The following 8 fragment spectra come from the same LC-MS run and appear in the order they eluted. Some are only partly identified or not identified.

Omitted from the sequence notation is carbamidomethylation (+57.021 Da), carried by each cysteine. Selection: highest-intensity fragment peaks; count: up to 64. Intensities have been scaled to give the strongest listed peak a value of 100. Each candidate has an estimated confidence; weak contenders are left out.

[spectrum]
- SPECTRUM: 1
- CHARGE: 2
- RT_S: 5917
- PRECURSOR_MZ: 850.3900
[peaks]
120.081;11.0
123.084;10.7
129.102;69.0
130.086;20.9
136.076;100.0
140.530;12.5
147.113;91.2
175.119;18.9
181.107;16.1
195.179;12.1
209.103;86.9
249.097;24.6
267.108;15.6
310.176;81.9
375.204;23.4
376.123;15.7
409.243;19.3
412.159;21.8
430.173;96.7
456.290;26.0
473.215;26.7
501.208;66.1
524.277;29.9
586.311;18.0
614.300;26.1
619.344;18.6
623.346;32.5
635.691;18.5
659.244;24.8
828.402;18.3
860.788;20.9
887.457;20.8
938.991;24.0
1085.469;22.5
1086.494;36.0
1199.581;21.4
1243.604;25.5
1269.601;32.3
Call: YEHALSQ[+0.9840]CSVDVYK
Chance of being right: 80%
Alternatives: YEHALSQCSVDVYK at M+1, probability 10%
Taxon: Homo sapiens
Interpreted peaks for the first candidate: 136.08 imm(Y), 430.17 b3, 147.11 y1, 209.10 internal HA, 310.18 y2, 129.10 y1-H2O, 501.21 b4, 1086.49 y9, 623.35 y5, 524.28 y4, 473.22 a4, 614.30 b5, 412.16 b3-H2O, 1199.58 y10, 130.09 y1-NH3, 409.24 y3

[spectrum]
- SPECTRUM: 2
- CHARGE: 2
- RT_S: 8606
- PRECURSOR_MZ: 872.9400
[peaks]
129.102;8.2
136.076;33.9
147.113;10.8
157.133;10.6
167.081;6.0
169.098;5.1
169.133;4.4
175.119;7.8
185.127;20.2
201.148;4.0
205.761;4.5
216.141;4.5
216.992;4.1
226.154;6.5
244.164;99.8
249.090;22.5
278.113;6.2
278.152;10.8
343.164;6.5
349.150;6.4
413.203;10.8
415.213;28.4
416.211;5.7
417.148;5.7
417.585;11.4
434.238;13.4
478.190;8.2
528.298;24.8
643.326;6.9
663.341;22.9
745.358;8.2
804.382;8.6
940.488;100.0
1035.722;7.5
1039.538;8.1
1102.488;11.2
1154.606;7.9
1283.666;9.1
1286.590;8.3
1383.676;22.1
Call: LAGGYENVPTVDIHMK at M+1
Chance of being right: 90%
Monoisotopic mass: 1742.8662 Da
Backbone bonds with an ion: 7 of 15
Taxon: Homo sapiens
Interpreted peaks: 940.49 y8, 136.08 imm(Y), 415.21 y3, 528.30 y4, 663.34 internal PTVDIH, 185.13 b2, 413.20 internal PTVD, 278.15 y2, 147.11 y1, 157.13 a2, 804.38 b8, 129.10 y1-H2O, 643.33 y5, 349.15 internal AGGY, 278.11 internal GGY

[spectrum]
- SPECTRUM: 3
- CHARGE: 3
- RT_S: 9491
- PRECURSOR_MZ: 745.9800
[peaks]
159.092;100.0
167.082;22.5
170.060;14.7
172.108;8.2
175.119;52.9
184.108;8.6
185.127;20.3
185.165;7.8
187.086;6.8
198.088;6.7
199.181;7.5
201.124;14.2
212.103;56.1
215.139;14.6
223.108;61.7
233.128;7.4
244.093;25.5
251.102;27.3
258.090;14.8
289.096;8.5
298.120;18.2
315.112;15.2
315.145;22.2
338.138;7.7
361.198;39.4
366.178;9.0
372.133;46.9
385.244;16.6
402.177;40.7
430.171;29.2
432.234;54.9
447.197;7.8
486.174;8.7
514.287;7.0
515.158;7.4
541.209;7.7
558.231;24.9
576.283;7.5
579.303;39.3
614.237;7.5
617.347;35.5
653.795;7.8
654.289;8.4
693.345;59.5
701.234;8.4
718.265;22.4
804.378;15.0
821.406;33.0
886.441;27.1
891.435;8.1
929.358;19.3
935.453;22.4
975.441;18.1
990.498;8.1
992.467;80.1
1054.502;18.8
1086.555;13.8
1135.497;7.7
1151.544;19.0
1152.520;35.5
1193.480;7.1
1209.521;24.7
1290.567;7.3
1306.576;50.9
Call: AGDWQCPNPGCGNQNFAWR at M+1
Chance of being right: 90%
Monoisotopic mass: 2233.9170 Da
Backbone bonds with an ion: 14 of 18
Taxon: Homo sapiens
Interpreted peaks: 159.09 imm(W), 992.47 y8, 693.35 y5, 212.10 internal PN, 432.23 y3, 175.12 y1, 1306.58 y11, 372.13 internal CPN, 402.18 a4, 361.20 y2, 579.30 y4, 821.41 y6, 430.17 b4, 244.09 b3, 558.23 b5, 1209.52 y10, 935.45 y7, 718.27 b6, 315.15 internal WQ, 929.36 b8, 975.44 y8-NH3, 315.11 internal PGC, 804.38 y6-NH3, 258.09 internal CP, 366.18 internal PNPG, 486.17 internal PGCGN, 184.11 internal PN-CO, 289.10 internal QC, 701.23 b6-NH3, 653.80 y11++, 541.21 b5-NH3, 614.24 internal PGCGNQ

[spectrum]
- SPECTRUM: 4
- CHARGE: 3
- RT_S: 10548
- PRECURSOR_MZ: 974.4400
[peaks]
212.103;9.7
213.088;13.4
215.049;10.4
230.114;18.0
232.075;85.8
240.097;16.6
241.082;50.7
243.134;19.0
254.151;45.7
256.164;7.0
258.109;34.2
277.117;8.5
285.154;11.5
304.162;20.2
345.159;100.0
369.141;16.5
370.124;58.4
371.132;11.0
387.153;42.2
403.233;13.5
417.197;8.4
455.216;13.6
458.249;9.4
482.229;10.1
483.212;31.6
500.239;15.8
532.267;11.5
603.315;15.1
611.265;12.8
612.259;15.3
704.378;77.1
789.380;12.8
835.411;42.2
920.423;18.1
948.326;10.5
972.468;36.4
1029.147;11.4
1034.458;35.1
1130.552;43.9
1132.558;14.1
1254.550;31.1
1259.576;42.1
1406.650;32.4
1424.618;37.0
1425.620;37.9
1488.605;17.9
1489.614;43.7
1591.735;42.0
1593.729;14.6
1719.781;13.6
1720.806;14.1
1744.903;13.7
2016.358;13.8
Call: QEELESTEVGVQGGAFEGTHMGPFVER at M+1
Chance of being right: 60%
Alternatives: QEELESTEVGVQ[+0.9840]GGAFEGTHMGPFVER, probability 30%
Taxon: Homo sapiens
Interpreted peaks for the first candidate: 704.38 y6, 370.12 b3-NH3, 241.08 b2-NH3, 1130.55 y10, 387.15 b3, 835.41 y7, 1259.58 y11, 1591.74 y15, 972.47 y8, 1034.46 b20-H2O++, 258.11 b2, 1406.65 y12, 483.21 b4-NH3, 304.16 y2, 243.13 internal EL, 230.11 a2, 240.10 b2-H2O, 369.14 b3-H2O, 500.24 b4, 612.26 b5-NH3, 1719.78 y16, 403.23 y3, 611.27 b5-H2O, 482.23 b4-H2O, 277.12 internal FE, 417.20 internal STEV, 256.16 internal VGV

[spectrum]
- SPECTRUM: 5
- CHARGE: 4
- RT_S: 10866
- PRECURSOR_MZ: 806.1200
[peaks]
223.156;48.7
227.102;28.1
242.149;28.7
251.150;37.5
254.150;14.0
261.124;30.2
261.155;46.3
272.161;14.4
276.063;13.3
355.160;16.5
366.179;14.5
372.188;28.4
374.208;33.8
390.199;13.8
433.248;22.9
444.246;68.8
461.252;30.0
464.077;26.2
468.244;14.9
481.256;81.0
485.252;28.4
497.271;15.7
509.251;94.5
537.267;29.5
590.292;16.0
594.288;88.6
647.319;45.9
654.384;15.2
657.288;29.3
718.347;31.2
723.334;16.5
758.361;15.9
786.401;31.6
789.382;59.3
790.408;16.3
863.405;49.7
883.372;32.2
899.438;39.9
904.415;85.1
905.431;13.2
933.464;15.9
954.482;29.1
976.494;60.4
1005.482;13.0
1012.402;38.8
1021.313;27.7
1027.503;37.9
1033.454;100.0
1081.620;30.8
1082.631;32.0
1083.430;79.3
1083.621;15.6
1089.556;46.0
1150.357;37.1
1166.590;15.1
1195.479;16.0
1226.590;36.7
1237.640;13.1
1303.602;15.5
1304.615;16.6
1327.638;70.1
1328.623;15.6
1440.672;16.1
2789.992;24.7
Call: HIDIDPNNAHILDGNAADLQAECDAFENK at M+1
Chance of being right: 90%
Monoisotopic mass: 3219.4527 Da
Backbone bonds with an ion: 12 of 28
Taxon: Homo sapiens
Interpreted peaks: 509.25 b14+++, 594.29 b5, 1083.43 y9, 223.16 a2, 261.16 y2, 1012.40 y8, 251.15 b2, 883.37 y7, 461.25 b4-H2O, 537.27 y4, 372.19 y3-H2O, 723.33 y6, 590.29 y5-H2O, 366.18 b3, 390.20 y3, 1005.48 b19++

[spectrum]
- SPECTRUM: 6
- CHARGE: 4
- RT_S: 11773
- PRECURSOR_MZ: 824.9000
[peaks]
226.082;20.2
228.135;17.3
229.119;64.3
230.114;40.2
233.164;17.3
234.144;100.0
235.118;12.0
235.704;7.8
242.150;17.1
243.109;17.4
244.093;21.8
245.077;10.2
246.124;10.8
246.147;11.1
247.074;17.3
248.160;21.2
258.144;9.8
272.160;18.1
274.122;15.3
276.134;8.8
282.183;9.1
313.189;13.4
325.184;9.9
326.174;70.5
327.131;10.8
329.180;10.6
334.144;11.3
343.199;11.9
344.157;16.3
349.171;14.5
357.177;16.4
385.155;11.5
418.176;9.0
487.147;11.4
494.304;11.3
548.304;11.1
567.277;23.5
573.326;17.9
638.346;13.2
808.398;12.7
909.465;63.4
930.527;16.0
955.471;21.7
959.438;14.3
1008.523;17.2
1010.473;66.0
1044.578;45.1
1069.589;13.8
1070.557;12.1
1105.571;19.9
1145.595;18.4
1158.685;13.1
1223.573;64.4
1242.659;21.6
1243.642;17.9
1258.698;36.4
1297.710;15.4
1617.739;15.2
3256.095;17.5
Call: DIQNTQCLLNVEHLSAGCPHVTLQFADSK at M+1
Chance of being right: 55%
Alternatives: DIQN[+0.9840]TQCLLNVEHLSAGCPHVTLQFADSK, probability 15%; DIQNTQCLLN[+0.9840]VEHLSAGCPHVTLQFADSK, probability 10%; DIQNTQ[+0.9840]CLLNVEHLSAGCPHVTLQFADSK, probability 10%
Taxon: Homo sapiens
Interpreted peaks for the first candidate: 234.14 y2, 229.12 b2, 909.47 y8, 567.28 y5, 1242.66 y11, 1145.60 y10, 272.16 internal LSA, 1008.52 y9, 357.18 b3, 344.16 internal QNT, 349.17 y3, 343.20 internal TLQ, 329.18 a3, 325.18 internal TLQ-H2O

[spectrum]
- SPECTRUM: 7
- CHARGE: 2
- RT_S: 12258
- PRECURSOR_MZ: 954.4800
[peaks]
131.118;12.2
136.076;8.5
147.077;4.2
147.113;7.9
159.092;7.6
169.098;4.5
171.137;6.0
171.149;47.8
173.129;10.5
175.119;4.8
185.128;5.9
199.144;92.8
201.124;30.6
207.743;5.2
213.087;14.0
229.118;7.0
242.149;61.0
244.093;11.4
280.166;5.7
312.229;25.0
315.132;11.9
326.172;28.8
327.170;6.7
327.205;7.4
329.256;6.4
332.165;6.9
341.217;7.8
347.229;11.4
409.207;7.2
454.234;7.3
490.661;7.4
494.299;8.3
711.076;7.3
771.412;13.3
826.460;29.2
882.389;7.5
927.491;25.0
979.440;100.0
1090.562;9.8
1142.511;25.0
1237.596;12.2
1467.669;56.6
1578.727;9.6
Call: VVIQPDIYPGNCWAFK at M+1
Chance of being right: 90%
Monoisotopic mass: 1905.9447 Da
Backbone bonds with an ion: 7 of 15
Taxon: Homo sapiens
Interpreted peaks: 979.44 y8, 199.14 b2, 242.15 internal IQ, 1467.67 y12, 171.15 a2, 201.12 internal DI-CO, 326.17 internal PDI, 1142.51 y9, 312.23 b3, 213.09 internal PD, 1578.73 y13-NH3, 136.08 imm(Y), 147.11 y1, 341.22 internal VIQ, 159.09 imm(W), 882.39 y7, 229.12 internal DI

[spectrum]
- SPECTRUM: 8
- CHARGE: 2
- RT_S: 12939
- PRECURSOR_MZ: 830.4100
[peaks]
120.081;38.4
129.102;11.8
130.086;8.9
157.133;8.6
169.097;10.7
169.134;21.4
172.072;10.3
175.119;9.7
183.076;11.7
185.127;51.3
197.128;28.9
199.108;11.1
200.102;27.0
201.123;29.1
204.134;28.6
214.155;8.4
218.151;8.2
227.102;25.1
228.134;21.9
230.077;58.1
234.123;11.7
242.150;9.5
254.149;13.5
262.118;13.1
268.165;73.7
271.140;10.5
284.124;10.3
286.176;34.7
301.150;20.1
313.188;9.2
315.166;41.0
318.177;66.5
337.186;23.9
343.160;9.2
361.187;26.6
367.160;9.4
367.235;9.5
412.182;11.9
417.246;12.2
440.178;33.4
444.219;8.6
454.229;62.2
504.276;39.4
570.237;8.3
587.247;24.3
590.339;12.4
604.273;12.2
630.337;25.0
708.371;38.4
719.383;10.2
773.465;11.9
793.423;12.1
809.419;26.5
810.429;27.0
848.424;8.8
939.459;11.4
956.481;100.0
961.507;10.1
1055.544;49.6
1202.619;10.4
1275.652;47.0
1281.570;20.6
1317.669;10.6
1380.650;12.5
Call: GGDINFVFTGFSVNGK at M+1
Chance of being right: 90%
Monoisotopic mass: 1657.8100 Da
Backbone bonds with an ion: 11 of 15
Interpreted peaks: 956.48 y9, 318.18 y3, 230.08 b3, 1055.54 y10, 315.17 a4, 504.28 y5, 120.08 imm(F), 708.37 y7, 440.18 b5-NH3, 204.13 y2, 810.43 y8 iso1, 361.19 internal NFV, 809.42 y8, 587.25 b6-NH3, 301.15 y3-NH3, 604.27 b6, 417.25 y4, 129.10 y1-H2O, 939.46 y9-NH3, 271.14 internal VNG, 1202.62 y11, 343.16 b4, 130.09 y1-NH3

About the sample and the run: The sample derives from Homo sapiens. Experimental condition: material: eutopic endometrial stromal cells; method: SILAC spike-in standard, Q Exactive LC-MS/MS. Protease: trypsin. The peptide ions were fragmented by HCD.